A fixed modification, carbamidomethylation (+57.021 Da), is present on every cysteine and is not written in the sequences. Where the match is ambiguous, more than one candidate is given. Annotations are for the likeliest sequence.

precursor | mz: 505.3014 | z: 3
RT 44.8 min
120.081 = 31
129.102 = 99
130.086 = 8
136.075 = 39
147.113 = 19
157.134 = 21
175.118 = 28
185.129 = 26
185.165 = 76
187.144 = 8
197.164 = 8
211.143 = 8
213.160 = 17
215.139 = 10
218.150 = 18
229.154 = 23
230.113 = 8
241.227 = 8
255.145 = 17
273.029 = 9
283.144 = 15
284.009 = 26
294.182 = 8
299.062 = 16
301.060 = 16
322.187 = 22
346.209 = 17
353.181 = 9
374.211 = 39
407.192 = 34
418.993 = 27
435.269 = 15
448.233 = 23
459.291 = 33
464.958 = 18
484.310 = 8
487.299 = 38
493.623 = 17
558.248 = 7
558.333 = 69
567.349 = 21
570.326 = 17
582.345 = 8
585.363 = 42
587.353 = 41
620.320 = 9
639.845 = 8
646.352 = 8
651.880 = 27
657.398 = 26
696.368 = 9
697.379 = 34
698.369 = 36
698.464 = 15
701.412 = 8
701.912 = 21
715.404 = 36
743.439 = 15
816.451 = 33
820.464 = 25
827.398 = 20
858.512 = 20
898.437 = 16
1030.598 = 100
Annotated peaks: 147.113 [y1 +K], 218.150 [y2 +A], 346.209 [y3 +Q], 459.291 [y4 +L], 587.353 [y5 +Q], 294.182 [y5^2], 715.404 [y6 +Q], 816.451 [y7 +T], 1030.598 [y9 +TL], 484.310 [b4], 585.363 [b5 +T], 129.102 [y1-H2O], 130.086 [y1-NH3], 570.326 [y5-NH3], 567.349 [b5-H2O]
Call: KIIETLTQQLQAK (99%)
PTMs: none; Theoretical neutral mass: 1512.8875 Da; Precursor error: -3.4 ppm; Share of listed intensity explained: 33%; Bonds covered: 9 of 12; Organism: Homo sapiens; Residues whose order the peaks leave open: K1-E4

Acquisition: Sample: Homo sapiens. Fragmentation mode: HCD.